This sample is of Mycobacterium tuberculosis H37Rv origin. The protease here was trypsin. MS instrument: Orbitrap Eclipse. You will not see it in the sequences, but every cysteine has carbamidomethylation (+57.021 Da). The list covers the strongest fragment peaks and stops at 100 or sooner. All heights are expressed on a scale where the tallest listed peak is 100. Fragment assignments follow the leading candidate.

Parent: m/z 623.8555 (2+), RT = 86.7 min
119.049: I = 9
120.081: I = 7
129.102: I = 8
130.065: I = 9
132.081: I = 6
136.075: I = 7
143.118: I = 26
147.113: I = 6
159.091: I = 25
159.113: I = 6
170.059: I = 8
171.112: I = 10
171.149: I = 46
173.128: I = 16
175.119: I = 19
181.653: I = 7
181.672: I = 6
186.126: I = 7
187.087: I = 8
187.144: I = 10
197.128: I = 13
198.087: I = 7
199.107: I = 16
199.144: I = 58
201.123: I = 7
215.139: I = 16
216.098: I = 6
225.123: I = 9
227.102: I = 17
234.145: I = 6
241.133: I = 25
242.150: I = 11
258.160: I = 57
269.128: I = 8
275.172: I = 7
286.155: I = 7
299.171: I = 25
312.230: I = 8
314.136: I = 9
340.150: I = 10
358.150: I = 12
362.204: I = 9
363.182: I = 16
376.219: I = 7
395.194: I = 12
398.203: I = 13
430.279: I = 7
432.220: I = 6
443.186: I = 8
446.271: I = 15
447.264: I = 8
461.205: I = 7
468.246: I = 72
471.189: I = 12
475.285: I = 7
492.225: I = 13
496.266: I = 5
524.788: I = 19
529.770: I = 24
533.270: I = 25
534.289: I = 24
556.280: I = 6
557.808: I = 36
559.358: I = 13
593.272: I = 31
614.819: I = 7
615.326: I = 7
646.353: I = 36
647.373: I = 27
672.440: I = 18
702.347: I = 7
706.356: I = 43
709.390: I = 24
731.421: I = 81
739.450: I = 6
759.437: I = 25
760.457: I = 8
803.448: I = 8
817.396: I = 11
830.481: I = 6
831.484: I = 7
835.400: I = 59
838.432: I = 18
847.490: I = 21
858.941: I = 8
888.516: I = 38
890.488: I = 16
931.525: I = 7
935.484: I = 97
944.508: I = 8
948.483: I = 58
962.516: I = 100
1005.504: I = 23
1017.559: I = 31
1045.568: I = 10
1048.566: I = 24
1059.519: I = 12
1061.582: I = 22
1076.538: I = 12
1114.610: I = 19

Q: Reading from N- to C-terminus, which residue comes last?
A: Lysine (K).

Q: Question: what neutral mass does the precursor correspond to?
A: Neutral mass = 2 × (m/z − 1.00728) = 1245.696 Da.

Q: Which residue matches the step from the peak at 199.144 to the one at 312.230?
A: The peaks are 113.086 apart, matching leucine or isoleucine (L/I) with residue mass 113.084.

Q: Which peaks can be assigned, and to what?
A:
- 147.113: y1 +K
- 234.145: y2 +S
- 362.204: y3 +Q
- 475.285: y4 +I
- 709.390: y6 +SF
- 838.432: y7 +E
- 935.484: y8 +P
- 468.246: y8 2+
- 1048.566: y9 +L
- 524.788: y9 2+
- 199.144: b2 +VV
- 312.230: b3 +L
- 129.102: y1-H2O
- 171.149: a2
- 314.136: PES internal
- 461.205: PESF internal
- 702.347: PESFIQ internal
- 120.081: F immonium

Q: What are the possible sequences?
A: VVLPESFIQSK
How sure: 99%
Apparently also in the isolation window: WVDSLLSATAGK/2 at m/z 624.33, with y3 275.172, b2 286.155, y4 376.219, y6 534.289, y7 647.373, y8 760.457, y9 847.490, y10 962.516, y11 1061.582